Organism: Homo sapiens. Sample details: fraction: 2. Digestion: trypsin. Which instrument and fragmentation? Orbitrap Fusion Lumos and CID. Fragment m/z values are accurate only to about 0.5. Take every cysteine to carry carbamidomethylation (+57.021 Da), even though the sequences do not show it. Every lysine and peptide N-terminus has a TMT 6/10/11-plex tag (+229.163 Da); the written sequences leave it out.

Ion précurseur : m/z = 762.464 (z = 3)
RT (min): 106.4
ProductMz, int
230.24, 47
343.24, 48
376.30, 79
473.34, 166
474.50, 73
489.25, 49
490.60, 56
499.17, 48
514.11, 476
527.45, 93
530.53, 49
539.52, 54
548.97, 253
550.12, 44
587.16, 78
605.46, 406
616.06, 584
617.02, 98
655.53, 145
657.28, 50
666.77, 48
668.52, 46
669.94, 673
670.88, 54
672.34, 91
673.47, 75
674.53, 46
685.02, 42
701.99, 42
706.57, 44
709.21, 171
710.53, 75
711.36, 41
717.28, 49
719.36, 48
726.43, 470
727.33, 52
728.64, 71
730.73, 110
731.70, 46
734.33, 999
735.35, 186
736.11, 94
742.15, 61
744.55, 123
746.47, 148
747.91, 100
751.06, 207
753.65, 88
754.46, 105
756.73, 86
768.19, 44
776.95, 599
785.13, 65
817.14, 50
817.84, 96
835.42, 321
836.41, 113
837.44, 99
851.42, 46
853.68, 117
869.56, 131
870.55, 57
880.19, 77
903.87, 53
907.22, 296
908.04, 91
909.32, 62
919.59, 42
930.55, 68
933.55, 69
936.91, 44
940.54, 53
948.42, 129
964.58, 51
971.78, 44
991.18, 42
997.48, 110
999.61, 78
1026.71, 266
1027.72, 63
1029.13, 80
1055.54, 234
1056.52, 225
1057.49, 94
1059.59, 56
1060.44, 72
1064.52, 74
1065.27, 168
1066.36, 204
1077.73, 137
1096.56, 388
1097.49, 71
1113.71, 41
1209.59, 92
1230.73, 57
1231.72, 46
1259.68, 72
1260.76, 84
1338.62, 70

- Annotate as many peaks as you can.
  376.30: y1; 473.34: y2; 1026.71: y5; 514.11: y5(2+); 1230.73: y7; 616.06: y7(2+); 709.21: y9(2+); 880.19: y12(2+); 343.24: b1; 527.45: b3; 655.53: b4; 754.46: b5; 869.56: b6; 940.54: b7; 1055.54: b8; 1259.68: b10; 907.22: b13(2+); 669.94: b11-18(2+); 756.73: p-18(3+); 474.50: y2+i; 870.55: b6+i; 1027.72: y5+i; 1231.72: y7+i

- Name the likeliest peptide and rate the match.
  * LALQVDADGFPVKPK [0.99]